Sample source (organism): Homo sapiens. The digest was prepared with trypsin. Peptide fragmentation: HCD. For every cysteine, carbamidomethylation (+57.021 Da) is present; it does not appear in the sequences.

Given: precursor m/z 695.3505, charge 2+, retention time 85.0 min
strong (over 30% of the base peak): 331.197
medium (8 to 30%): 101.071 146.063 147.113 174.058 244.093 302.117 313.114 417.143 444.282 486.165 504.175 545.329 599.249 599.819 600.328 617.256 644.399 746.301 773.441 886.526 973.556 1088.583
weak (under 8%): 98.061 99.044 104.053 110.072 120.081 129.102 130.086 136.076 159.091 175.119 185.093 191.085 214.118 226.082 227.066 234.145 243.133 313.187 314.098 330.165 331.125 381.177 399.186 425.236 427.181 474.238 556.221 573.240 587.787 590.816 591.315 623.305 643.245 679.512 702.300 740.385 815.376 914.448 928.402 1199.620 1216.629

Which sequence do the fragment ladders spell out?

Neutral precursor mass: 1388.686 Da, from m/z 695.3505 at charge 2+.

Starting from water plus a proton (19.018), the y series reads from the C-terminus:
y1 147.113: +128.095 = K
y2 234.145: +87.032 = S
y3 331.197: +97.052 = P
y4 444.282: +113.085 = L/I
y5 545.329: +101.047 = T
y6 644.399: +99.070 = V
y7 773.441: +129.042 = E
y8 886.526: +113.085 = L/I
y9 973.556: +87.030 = S
y10 1088.583: +115.027 = D
From the final y ion to the whole peptide (MH+): 301.11 = a mass that would fit D + W

b series | from N-terminus | start H+ (1.007):
b1 174.058: +173.051 = M with the terminal +42.01
b2 302.117: +128.059 = Q
b3 417.143: +115.026 = D
b4 504.175: +87.032 = S
b5 617.256: +113.081 = L/I
b6 746.301: +129.045 = E

Assigned peptide [+42.0106]-MQDSLEVTLPSK, theoretical mass 1388.686 Da. Caveat: nothing in these steps tells L from I.

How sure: very strong
Annotation:
  147.113 y1
  234.145 y2
  331.197 y3
  444.282 y4
  545.329 y5
  644.399 y6
  773.441 y7
  886.526 y8
  973.556 y9
  1088.583 y10
  174.058 b1
  302.117 b2
  417.143 b3
  504.175 b4
  617.256 b5
  746.301 b6
  129.102 y1-H2O
  130.086 y1-NH3
  313.187 y3-H2O
  1199.620 y11-NH3
  599.819 y11-H2O++
  486.165 b4-H2O
  599.249 b5-H2O
  928.402 b8-H2O
  146.063 a1
  185.093 internal-PS
  243.133 internal-LE
  244.093 internal-QD
  313.114 internal-QDS-H2O
  330.165 internal-SLE
  331.125 internal-QDS
  101.071 imm Q
  104.053 imm M